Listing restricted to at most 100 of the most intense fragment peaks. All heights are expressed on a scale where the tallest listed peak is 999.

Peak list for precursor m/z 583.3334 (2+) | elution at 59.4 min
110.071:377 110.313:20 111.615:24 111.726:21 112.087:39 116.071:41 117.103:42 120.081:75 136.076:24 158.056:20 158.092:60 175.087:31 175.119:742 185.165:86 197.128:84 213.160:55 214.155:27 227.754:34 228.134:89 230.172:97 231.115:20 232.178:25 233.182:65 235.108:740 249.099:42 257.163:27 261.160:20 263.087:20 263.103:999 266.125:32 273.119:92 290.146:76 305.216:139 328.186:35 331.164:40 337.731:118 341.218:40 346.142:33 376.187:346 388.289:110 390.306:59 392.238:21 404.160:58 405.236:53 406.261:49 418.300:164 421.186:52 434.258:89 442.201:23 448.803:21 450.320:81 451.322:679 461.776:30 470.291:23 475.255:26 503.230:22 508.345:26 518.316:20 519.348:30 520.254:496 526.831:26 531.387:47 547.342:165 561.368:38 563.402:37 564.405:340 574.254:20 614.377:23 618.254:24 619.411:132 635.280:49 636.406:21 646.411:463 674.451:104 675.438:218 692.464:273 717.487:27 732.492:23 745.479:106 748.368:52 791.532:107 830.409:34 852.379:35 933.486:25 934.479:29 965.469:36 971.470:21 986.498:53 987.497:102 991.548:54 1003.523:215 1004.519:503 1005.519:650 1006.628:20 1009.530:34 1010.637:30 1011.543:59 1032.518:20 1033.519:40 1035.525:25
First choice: [TMTpro]-LLDVMDR
P(correct): 0.99
Other candidates: n/a
Mods: a TMTpro tag on the N-terminus
Intensity explained: 26%
Bond coverage: 6 of 6
Protein match: Interferon regulatory factor 6 (IRF6, O14896)
Protein positions: 294-300
Species: Homo sapiens
Order taken from the database: none
Fragment matches: Imm-R-NH3 (112.09), y1-NH3 (158.09), y1 (175.12), y2-NH3 (273.12), y2 (290.15), whole tag (305.22), int LDV (328.19), int DVM (346.14), a1 (390.31), y3-NH3 (404.16), b1 (418.30), y3 (421.19), y4-NH3 (503.23), y4 (520.25), b2 (531.39), y5-NH3 (618.25), y5 (635.28), b3 (646.41), a4 (717.49), b4 (745.48), y6 (748.37), b6 (991.55)

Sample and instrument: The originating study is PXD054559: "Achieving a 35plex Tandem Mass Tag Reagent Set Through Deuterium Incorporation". Derived from Homo sapiens. The proteins had been digested by trypsin. The technique used to fragment the peptides was HCD.